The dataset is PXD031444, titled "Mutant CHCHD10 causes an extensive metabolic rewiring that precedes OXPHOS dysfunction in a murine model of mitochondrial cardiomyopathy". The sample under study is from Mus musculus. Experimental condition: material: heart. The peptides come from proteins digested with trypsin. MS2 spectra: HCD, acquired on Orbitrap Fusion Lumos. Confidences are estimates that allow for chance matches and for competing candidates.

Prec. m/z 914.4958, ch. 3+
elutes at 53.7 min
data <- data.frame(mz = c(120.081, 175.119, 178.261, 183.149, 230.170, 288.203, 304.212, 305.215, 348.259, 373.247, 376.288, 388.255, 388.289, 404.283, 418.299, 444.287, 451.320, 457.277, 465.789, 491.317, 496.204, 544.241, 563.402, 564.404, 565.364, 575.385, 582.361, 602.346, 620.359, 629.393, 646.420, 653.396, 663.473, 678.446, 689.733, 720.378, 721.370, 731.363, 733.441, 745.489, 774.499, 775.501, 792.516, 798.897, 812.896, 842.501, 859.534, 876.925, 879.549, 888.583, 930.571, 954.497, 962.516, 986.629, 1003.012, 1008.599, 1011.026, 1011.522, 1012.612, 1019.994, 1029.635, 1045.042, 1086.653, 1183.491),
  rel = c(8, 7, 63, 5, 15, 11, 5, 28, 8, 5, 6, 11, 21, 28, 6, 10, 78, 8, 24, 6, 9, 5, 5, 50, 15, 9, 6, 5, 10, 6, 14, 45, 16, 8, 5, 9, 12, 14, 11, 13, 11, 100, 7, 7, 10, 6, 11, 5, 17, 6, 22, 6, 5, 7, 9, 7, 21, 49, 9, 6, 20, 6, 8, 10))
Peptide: GYK[TMTpro]PPDEGPSEYQTIPLNK[TMTpro]
How sure: near certain, 99%
Modifications: a TMTpro tag on K3 and a TMTpro tag on K19
Molecular formula: C112[13C]14H195N25[15N]4O38
Calculated mass: 2740.4569 Da
Precursor error: +3.2 ppm
Share of listed intensity explained: 34%
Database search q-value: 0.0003
From protein: COP9 signalosome complex subunit 5 (Cops5, O35864)
Residues: 192-210
Taxon: Mus musculus
What each peak is:
y1+ 451.320
y2+ 565.364
y3+ 678.446
y4+ 775.501
y4++ 388.255
y5+ 888.583
y16++ 1045.042
b3+ 653.396
b11++ 731.363
b12++ 812.896
b13++ 876.925
internal PPDEG 496.204
tag ion 305.215